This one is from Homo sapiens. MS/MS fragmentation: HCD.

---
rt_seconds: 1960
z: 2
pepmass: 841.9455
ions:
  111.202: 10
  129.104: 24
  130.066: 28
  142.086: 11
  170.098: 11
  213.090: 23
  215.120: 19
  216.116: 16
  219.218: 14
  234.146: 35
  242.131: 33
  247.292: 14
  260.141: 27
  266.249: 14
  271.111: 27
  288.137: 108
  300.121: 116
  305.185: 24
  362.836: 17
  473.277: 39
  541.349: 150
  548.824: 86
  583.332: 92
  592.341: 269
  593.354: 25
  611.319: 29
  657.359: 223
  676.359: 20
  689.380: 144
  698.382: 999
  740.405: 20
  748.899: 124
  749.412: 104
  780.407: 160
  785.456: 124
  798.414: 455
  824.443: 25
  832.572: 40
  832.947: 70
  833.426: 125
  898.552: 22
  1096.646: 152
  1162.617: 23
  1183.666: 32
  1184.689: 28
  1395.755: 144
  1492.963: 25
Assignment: WTPDSPTIKPSPAASK
Assignment confidence: almost certain
PTMs: none
Calculated mass: 1681.8675 Da
Explained intensity: 69%
Protein's organism: Homo sapiens
Neutral mass: 1681.876 Da
Residues whose order the peaks leave open: P3-D4, P6-T7, P10-S11, P12-A13, S15-K16
Marked peaks: y1-H2O+ 129.104, int. PD 213.090, y2+ 234.146, a2+ 260.141, b2+ 288.137, int. PDS 300.121, y3+ 305.185, y5+ 473.277, y11++ 548.824, y12-H2O++ 583.332, y12++ 592.341, y7+ 657.359, y14-H2O++ 689.380, y14++ 698.382, y15++ 748.899, y8+ 785.456, precursor-H2O++ 832.947, precursor-NH3++ 833.426, y9+ 898.552, y11+ 1096.646, y12+ 1183.666, y14+ 1395.755